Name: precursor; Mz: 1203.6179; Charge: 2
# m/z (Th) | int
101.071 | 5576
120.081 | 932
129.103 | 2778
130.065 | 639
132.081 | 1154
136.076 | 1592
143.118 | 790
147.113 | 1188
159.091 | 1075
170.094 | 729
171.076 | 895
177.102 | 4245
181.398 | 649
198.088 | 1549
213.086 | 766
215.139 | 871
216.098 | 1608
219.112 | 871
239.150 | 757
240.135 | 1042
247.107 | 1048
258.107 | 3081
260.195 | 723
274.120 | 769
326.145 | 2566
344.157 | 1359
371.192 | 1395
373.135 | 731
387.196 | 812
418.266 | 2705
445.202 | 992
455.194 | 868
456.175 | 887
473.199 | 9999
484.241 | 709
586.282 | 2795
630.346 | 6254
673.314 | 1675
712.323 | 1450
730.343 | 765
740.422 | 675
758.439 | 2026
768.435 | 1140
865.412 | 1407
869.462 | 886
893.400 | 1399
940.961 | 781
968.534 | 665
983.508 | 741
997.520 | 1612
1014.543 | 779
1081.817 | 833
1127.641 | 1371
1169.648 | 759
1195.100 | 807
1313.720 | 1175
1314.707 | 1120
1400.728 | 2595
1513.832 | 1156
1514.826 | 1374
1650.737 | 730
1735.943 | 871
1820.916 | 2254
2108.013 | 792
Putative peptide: (+57.02)-ASQEISGYLSWLQQKPDGTIK [75%]
What each peak is: {"101.071": "a1+", "129.103": "y1-H2O+", "136.076": "Y immonium", "147.113": "y1+", "159.091": "W immonium", "198.088": "b2-H2O+", "213.086": "int(PD)", "215.139": "int(TI)", "216.098": "b2+", "258.107": "int(QE)", "260.195": "y2+", "274.120": "int(SW)", "326.145": "b3-H2O+", "344.157": "b3+", "371.192": "int(QEI)", "418.266": "y4+", "445.202": "a4+", "456.175": "b4-NH3+", "473.199": "b4+", "484.241": "int(PDGTI)", "586.282": "b5+", "630.346": "y6+", "673.314": "b6+", "712.323": "b7-H2O+", "730.343": "b7+", "758.439": "y7+", "893.400": "b8+", "1127.641": "y10+", "1195.100": "precursor-NH3++", "1313.720": "y11+", "1513.832": "y13+", "1514.826": "y13+ iso1"}

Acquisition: The protease used was trypsin. Instrument used: Q Exactive HF. Fragmentation used: HCD.